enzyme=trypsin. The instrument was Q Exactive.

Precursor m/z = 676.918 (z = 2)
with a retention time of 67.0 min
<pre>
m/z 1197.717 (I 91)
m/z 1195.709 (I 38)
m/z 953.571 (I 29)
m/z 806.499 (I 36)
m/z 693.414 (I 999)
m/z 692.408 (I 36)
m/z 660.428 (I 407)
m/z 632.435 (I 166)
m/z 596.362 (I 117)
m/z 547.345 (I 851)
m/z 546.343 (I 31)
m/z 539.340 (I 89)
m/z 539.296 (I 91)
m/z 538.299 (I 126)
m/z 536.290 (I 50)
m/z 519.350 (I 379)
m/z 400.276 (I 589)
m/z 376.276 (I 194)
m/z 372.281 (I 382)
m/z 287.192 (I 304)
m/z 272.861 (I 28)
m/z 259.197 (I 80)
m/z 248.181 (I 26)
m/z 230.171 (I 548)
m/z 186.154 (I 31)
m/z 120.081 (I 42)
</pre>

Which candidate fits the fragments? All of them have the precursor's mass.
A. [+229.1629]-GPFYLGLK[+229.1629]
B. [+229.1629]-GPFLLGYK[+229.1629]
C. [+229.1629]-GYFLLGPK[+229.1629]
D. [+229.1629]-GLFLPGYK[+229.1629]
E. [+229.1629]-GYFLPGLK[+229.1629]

Answer: D
Matched b and y ion counts: 2 for A, 4 for B, 2 for C, 10 for D and 2 for E.

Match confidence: 99%
Peak annotations:
- immonium F, 120.081
- tag ion, 230.171
- a1, 259.197
- b1, 287.192
- a2, 372.281
- y1, 376.276
- b2, 400.276
- a3, 519.350
- y2, 539.340
- b3, 547.345
- y3, 596.362
- a4, 632.435
- b4, 660.428
- y4, 693.414
- y5, 806.499
- y6, 953.571